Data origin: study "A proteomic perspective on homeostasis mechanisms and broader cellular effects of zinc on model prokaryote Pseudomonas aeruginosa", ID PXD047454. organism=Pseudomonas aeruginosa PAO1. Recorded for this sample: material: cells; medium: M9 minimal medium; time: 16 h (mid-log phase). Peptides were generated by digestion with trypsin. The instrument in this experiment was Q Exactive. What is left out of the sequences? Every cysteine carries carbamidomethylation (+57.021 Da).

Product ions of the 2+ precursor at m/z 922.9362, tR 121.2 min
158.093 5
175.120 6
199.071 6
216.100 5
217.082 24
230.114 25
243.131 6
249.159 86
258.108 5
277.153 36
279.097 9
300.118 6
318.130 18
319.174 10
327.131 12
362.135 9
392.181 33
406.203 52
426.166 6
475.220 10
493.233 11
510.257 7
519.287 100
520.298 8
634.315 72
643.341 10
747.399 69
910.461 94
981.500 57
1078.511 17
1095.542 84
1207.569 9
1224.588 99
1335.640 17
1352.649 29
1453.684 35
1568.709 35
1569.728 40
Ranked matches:
1) LYDTQENAYLDLSSGR, probability 0.99
PTMs: none; Elemental formula: C79H121N21O30; Monoisotopic mass: 1843.8588 Da; Error: -0.5 ppm; Explained intensity: 89%; Cleavages seen: 13 of 15; Protein's organism: Pseudomonas aeruginosa; Neutral mass: 1843.858 Da; Stretches of unproven order: L1-Y2, S14-G15
Annotated peaks:
y1-NH3: 158.09
y1: 175.12
internal DT-H2O: 199.07
internal DT: 217.08
internal TQ: 230.11
a2: 249.16
internal QE: 258.11
b2: 277.15
internal YD: 279.10
y3: 319.17
b3: 392.18
y4: 406.20
b4-H2O: 475.22
b4: 493.23
y5: 519.29
y6: 634.32
y7: 747.40
y8: 910.46
y9: 981.50
y10-NH3: 1078.51
y10: 1095.54
y11-NH3: 1207.57
y11: 1224.59
y12-NH3: 1335.64
y12: 1352.65
y13: 1453.68
y14: 1568.71